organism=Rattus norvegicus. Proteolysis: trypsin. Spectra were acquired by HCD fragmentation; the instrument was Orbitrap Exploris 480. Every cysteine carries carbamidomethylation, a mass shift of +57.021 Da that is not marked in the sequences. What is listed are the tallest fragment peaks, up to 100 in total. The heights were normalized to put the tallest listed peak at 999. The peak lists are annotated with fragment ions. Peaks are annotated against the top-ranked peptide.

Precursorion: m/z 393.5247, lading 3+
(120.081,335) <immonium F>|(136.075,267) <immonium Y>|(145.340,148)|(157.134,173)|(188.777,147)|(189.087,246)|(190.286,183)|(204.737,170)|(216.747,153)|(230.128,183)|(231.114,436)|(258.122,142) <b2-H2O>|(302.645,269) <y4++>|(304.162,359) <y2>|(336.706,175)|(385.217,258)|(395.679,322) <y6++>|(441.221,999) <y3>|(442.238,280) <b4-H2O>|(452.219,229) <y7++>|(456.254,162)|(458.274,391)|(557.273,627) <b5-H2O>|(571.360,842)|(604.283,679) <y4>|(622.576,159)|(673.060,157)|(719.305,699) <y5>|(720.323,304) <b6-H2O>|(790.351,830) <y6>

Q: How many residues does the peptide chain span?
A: Residues: 9.

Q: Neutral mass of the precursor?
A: Taking the proton mass 1.00728 off the m/z and then multiplying by 3 gives 1177.552 Da.

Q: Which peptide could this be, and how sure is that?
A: QFLADYHER
P(correct): 0.99

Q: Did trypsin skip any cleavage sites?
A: No site was missed.

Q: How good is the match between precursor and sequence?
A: The computed m/z is 393.5245; the error is therefore +0.5 ppm.

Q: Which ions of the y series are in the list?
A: y2, y3, y4, y5, y6 and y7.

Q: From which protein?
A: Serine protease HTR4 (Htra4, D3ZKF5), residues 371 to 379.